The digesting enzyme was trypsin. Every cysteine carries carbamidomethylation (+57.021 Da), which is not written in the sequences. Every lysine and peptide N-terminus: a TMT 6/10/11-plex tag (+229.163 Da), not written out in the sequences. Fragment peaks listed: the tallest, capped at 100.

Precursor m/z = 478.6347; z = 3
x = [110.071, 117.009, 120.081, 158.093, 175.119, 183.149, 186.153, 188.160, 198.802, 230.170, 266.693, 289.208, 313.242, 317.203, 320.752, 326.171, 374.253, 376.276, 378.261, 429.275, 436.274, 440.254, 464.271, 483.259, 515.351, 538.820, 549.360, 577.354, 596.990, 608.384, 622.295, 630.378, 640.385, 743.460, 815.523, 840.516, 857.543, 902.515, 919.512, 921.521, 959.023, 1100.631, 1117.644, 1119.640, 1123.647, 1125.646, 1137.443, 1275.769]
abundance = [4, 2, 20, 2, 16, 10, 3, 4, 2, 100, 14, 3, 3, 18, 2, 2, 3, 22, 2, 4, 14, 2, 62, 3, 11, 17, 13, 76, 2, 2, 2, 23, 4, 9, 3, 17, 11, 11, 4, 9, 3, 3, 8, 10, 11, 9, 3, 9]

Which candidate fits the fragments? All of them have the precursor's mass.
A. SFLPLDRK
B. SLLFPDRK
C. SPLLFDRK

Choose A, SFLPLDRK. The matched b and y ions number 8 for A, 4 for B and 4 for C.

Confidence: 0.95
Assignments: 120.081 -> imm. F; 230.170 -> whole tag; 266.693 -> y2²⁺; 289.208 -> a1; 317.203 -> b1; 326.171 -> int. PLD; 376.276 -> y1; 429.275 -> y5²⁺; 436.274 -> a2; 464.271 -> b2; 515.351 -> y2-NH3; 549.360 -> a3; 577.354 -> b3; 630.378 -> y3-NH3; 743.460 -> y4-NH3; 840.516 -> y5-NH3; 857.543 -> y5; 902.515 -> b6